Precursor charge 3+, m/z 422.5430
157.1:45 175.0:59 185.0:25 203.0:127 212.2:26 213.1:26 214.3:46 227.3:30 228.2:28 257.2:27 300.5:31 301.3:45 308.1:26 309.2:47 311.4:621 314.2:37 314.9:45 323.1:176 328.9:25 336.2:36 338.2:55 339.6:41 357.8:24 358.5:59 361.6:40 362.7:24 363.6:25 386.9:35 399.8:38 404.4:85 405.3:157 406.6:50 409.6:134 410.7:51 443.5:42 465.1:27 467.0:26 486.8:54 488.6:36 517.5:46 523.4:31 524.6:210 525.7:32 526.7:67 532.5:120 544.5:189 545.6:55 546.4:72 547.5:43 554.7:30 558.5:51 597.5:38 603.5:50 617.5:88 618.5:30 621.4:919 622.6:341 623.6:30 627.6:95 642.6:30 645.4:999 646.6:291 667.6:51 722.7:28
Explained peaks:
  338.2 y2
  621.4 y5
  311.4 y5^2
  532.5 y9^2
  203.0 b2
  544.5 b5
  645.4 b6
  323.1 b6^2
  545.6 b5+i
  622.6 y5+i
  646.6 b6+i
Top candidate: SDNKVTPDAYR (high, 99%)
PTMs: none | Chemical formula: C53H84N16O20 | Calculated monoisotopic mass: 1264.6048 Da | Precursor mass error: +1.9 ppm | Share of listed intensity explained: 60% | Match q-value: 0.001 | Protein match: Lipoprotein (SLIV_07660, A0ABM5QXN7) | Residues: 194-204 | Organism: Streptomyces lividans | Stretches of unproven order: S1-D2, N3-V5, P7-A9, Y10-R11

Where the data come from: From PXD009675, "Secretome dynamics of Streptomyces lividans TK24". Sample species: Streptomyces lividans TK24. Recorded for this sample: strain: TK24; material: culture supernatant (secretome); medium: minimal medium; time: late-log exponential phase; method: in-solution digestion. The peptides come from proteins digested with trypsin. Precursor fragmentation: CID. The fragment scans are low resolution (about ±0.5 m/z).